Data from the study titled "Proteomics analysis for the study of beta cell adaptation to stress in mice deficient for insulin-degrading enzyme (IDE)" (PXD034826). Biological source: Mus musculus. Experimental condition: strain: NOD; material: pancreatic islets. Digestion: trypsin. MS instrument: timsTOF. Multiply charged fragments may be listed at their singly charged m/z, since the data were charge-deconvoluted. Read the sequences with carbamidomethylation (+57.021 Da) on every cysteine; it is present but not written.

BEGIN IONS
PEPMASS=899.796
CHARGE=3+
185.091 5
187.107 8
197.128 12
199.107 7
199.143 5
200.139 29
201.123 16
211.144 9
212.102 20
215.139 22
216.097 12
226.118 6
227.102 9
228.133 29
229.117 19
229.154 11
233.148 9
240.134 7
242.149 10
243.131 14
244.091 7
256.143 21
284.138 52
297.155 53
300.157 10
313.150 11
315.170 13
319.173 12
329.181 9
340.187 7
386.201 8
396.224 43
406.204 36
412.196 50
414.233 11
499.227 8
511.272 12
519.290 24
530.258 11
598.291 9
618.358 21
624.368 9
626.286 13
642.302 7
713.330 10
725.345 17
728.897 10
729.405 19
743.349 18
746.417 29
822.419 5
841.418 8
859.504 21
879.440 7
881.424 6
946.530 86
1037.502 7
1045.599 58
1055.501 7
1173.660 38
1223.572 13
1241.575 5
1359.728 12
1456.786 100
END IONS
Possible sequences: {"VVGGQ[Deamidated]EATPNTWPWQVSLQVLSSGR": "high, 90%"}
Modifications: deamidation on Q5; Molecular formula: C120H185N33O38; Matched intensity: 68%; Bond coverage: 15 of 24; Protein: Chymotrypsin-like elastase family member 2A (Cela2a, P05208); Measured neutral mass: 2696.366 Da; Order not fixed by the main ion series: G3-A7, P9-T11, S23-R25
Assignments:
- 1456.786: y13
- 946.530: y9
- 1045.599: y10
- 284.138: internal WP
- 412.196: internal PWQ
- 1173.660: y11
- 406.204: y4
- 746.417: y7
- 200.139: internal QV-CO
- 228.133: internal QV
- 519.290: y5
- 618.358: y6
- 256.143: internal WP-CO
- 859.504: y8
- 212.102: internal PN
- 743.349: b8
- 725.345: b8-H2O
- 201.123: internal SL
- 1223.572: b12-H2O
- 1359.728: y12
- 216.097: internal NT
- 319.173: y3
- 313.150: internal TPN
- 728.897: y13++
- 242.149: internal LQ
- 329.181: internal SLQ
- 499.227: internal PNTW
- 187.107: internal VS
- 244.091: internal GGQ[Deamidated]
- 1037.502: b11-H2O
- 642.302: b7
- 199.107: internal TP
- 1055.501: b11
- 199.143: b2
- 1241.575: b12